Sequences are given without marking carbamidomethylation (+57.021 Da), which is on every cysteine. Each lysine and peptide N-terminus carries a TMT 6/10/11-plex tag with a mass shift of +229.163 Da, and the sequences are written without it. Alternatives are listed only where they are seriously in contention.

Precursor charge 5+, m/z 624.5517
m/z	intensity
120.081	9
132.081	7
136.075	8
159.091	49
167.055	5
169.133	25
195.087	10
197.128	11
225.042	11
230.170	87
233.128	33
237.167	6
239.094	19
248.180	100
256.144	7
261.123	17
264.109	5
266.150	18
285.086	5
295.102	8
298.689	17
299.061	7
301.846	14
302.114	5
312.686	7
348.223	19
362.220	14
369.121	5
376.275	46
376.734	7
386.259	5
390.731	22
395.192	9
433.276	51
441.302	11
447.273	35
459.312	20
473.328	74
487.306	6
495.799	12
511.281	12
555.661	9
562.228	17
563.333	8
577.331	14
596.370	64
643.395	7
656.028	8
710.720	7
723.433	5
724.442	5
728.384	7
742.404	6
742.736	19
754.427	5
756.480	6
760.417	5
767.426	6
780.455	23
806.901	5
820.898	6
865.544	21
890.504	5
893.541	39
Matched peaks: 136.075 [imm. Y], 159.091 [imm. W], 230.170 [tag ion], 237.167 [y_2^2], 256.144 [b_3^2], 312.686 [b_4^2], 362.220 [b_5^2], 376.275 [y_1], 390.731 [b_6^2], 447.273 [b_7^2], 473.328 [y_2], 495.799 [b_8^2], 511.281 [b_3], 555.661 [y_10^3], 562.228 [PYWD internal], 577.331 [b_9^2], 656.028 [y_12^3], 723.433 [b_5], 742.736 [y_14^3], 760.417 [DWTK internal], 780.455 [b_6], 865.544 [a_7], 890.504 [y_11^2], 893.541 [b_7]
Ranking: {"HGSLVGIPYWDWTKPVSELPK + a sodium ion in place of a proton (+21.982 Da) (site open)": 0.90}
Protein: Hemocyanin type 1 (A0A7R6RYX0); Position in protein: 1766-1786; Observed mass: 3117.722 Da

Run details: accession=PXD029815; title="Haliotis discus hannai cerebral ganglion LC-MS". The origin of the sample is Haliotis discus hannai. Conditions of this sample: run type: fraction series; material: cerebral ganglion; time of day: 00:00 (group D) and 12:00 (group L) mixed in TMT set. The proteins underwent trypsin digestion. Fragmentation was carried out by HCD, with LTQ FT as the instrument.